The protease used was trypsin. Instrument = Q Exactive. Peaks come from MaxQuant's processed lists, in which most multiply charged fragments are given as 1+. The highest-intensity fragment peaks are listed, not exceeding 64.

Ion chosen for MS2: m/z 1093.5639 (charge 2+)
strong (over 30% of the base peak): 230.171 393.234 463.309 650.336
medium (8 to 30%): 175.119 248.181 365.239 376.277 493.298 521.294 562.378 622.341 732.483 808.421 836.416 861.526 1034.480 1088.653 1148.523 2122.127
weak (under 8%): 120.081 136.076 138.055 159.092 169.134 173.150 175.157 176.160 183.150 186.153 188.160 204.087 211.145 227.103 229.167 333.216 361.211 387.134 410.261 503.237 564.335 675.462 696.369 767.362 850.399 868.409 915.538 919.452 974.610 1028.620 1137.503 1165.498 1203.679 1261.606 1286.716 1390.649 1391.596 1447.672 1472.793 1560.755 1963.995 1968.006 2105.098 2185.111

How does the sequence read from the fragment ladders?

The precursor is at m/z 1093.5639, its charge is 2+, and its neutral mass is 2185.113 Da.

We read the y series from the C-terminus, starting from water plus a proton (19.018):
y1 376.277: +357.259 = K(+229.16)
y2 463.309: +87.032 = S
y3 562.378: +99.069 = V
y4 675.462: +113.084 = L/I
y5 732.483: +57.021 = G
y6 861.526: +129.043 = E
y7 974.610: +113.084 = L/I
y8 1088.653: +114.043 = N
y9 1203.679: +115.026 = D
Taking the last y ion from MH+ leaves 982.44 = a gap, left open

Start at 1.007 (a proton) and follow the b series from the N-terminus:
b1 393.234: +392.227 = Y with the terminal +229.16
b2 521.294: +128.060 = Q
b3 650.336: +129.042 = E
b4 836.416: +186.080 = W

Across the two ladders, b 836.416 to the complement of y 1203.679: 147.03 = M(+15.99)

The matching peptide is [+229.1629]-YQEWM[+15.9949]DNLEGIVSK[+229.1629]; 2185.113 Da is its calculated mass. These steps cannot tell L from I.

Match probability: 0.99
Peak assignments:
y1: 376.28
y2: 463.31
y3: 562.38
y4: 675.46
y5: 732.48
y6: 861.53
y7: 974.61
y8: 1088.65
y9: 1203.68
b1: 393.23
b2: 521.29
b3: 650.34
b4: 836.42
y10-CH4SO: 1286.72
y11-CH4SO: 1472.79
b5-CH4SO: 919.45
b6-CH4SO: 1034.48
b7-CH4SO: 1148.52
b8-CH4SO: 1261.61
b9-CH4SO: 1390.65
b10-CH4SO: 1447.67
b11-CH4SO: 1560.76
a1: 365.24
a2: 493.30
a3: 622.34
a4: 808.42
Y immonium: 136.08
W immonium: 159.09
tag ion: 230.17